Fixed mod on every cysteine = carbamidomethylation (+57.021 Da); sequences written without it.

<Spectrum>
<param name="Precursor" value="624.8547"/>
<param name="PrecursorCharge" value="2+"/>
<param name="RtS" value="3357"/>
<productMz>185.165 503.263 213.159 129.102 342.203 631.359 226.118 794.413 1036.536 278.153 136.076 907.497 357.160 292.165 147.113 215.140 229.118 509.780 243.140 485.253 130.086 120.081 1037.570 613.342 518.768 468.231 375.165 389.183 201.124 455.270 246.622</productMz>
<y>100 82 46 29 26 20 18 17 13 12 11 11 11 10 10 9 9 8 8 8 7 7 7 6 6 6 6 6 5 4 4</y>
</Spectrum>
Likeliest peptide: LVELYKPQMK
Certainty: high, 99%
Mods: none | Theoretical neutral mass: 1247.6948 Da | Precursor error: +0.1 ppm | Intensity explained: 89% | Backbone bonds with an ion: 7 of 9 | Taxon: Streptococcus pneumoniae | Precursor neutral mass: 1247.695 Da
Peak annotations: 147.11 = y1 | 278.15 = y2 | 503.26 = y4 | 631.36 = y5 | 794.41 = y6 | 907.50 = y7 | 1036.54 = y8 | 518.77 = y8++ | 213.16 = b2 | 342.20 = b3 | 129.10 = y1-H2O | 130.09 = y1-NH3 | 389.18 = y3-NH3 | 485.25 = y4-H2O | 509.78 = y8-H2O++ | 185.17 = a2 | 201.12 = internal VE-CO | 226.12 = internal PQ | 229.12 = internal VE | 292.17 = internal YK | 357.16 = internal PQM | 136.08 = immonium Y

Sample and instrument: The study covers Streptococcus pneumoniae TIGR4 and Streptococcus pneumoniae D39. Sample details: strain: D39; genotype: wild type; material: cell lysate; extract: size-exclusion fractions 4-5, >10 kDa, SDS-PAGE band. The protease here was trypsin. Data acquired on Q Exactive HF.